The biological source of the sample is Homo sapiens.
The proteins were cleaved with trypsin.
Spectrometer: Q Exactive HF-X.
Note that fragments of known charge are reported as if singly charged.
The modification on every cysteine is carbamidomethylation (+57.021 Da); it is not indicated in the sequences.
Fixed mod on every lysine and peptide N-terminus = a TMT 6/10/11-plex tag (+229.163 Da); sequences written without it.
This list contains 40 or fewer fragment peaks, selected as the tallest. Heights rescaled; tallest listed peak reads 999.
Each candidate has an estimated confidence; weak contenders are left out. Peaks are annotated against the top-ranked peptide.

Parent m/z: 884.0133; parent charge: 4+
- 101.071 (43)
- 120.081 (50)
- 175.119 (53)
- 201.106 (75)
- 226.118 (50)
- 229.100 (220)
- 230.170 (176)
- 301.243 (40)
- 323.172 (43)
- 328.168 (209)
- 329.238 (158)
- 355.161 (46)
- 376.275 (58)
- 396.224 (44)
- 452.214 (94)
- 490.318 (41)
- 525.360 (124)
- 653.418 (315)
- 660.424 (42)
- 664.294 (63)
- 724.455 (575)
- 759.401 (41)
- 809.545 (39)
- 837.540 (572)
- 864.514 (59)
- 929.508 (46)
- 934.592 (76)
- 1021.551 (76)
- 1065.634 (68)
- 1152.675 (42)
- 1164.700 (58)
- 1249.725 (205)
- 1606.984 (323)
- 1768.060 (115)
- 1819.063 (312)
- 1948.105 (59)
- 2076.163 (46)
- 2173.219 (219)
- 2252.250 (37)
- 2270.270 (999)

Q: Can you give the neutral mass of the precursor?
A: The expression (m/z − 1.00728) × 4 evaluates to 3532.024 Da.

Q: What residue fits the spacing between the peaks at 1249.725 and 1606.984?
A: Subtraction gives 357.259, which matches the residue mass of lysine (K) with a TMT 6/10/11-plex tag (357.258).

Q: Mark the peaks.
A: y1 +R = 175.119, y11 = 1152.675, y12 +P = 1249.725, y13 +K = 1606.984, y15 +PD = 1819.063, y16 +E = 1948.105, y17 +Q = 2076.163, y18 +P = 2173.219, y19 +P = 2270.270, b1 +V = 329.238, b3 +PV = 525.360, b4 +Q = 653.418, b5 +A = 724.455, b6 +L = 837.540, b7 +P = 934.592, b8 +M = 1065.634, b9 +V = 1164.700, y19-H2O = 2252.250, a1 = 301.243, a6 = 809.545, int PM-CO = 201.106, int PQ = 226.118, int PM = 229.100, int PPQ = 323.172, int PMV = 328.168, int PQE = 355.161, int PVQA = 396.224, int PPQE = 452.214, int PPQEPD = 664.294, imm. Q = 101.071, cleaved tag = 230.170

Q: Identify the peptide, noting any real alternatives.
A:
- VPVQALPMVVPPQEPDKPPANVATTLPIR	0.99